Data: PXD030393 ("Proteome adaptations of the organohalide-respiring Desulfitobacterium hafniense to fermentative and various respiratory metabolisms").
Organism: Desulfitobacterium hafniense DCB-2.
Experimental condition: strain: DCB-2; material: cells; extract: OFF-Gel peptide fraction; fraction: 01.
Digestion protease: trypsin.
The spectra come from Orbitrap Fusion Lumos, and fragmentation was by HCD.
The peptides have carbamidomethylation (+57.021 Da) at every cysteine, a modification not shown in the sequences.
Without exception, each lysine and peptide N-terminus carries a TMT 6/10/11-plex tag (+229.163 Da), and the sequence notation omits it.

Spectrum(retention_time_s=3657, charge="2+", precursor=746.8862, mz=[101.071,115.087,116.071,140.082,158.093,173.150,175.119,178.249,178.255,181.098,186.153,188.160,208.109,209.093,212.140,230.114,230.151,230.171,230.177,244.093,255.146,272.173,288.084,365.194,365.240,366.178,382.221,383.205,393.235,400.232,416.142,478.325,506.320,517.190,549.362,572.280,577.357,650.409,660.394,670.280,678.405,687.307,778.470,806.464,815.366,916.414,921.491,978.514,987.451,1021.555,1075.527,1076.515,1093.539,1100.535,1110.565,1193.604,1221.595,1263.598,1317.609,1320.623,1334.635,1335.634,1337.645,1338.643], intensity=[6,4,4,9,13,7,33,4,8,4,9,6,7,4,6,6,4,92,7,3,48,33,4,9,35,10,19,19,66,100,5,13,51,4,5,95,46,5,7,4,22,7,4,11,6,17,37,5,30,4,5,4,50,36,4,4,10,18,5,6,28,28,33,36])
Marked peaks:
* 175.12 = y1+
* 272.17 = y2+
* 400.23 = y3+
* 572.28 = y5+
* 687.31 = y6+
* 815.37 = y7+
* 916.41 = y8+
* 987.45 = y9+
* 1100.54 = y10+
* 393.24 = b1+
* 506.32 = b2+
* 577.36 = b3+
* 678.41 = b4+
* 806.46 = b5+
* 921.49 = b6+
* 978.51 = b7+
* 1093.54 = b8+
* 1221.60 = b9+
* 158.09 = y1-NH3+
* 255.15 = y2-NH3+
* 382.22 = y3-H2O+
* 383.21 = y3-NH3+
* 670.28 = y6-NH3+
* 660.39 = b4-H2O+
* 1075.53 = b8-H2O+
* 1076.52 = b8-NH3+
* 365.24 = a1+
* 478.33 = a2+
* 549.36 = a3+
* 650.41 = a4+
* 778.47 = a5+
* 1193.60 = a9+
* 230.11 = TQ internal
* 244.09 = QD internal
* 288.08 = DGD internal
* 416.14 = QDGD internal
* 101.07 = Q immonium
* 230.17 = whole tag
Top candidate: YLATQDGDQPR, probability 99%
Molecular formula: C61[13C]4H102N17[15N]O22
Monoisotopic mass: 1491.7521 Da
Mass error: +3.9 ppm
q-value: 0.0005
Source protein: Pyridoxamine 5'-phosphate oxidase-related FMN-binding (Dhaf_2119, B8FS17)
Protein's organism: Desulfitobacterium hafniense
Precursor neutral mass: 1491.758 Da
Residues the ladder does not order: none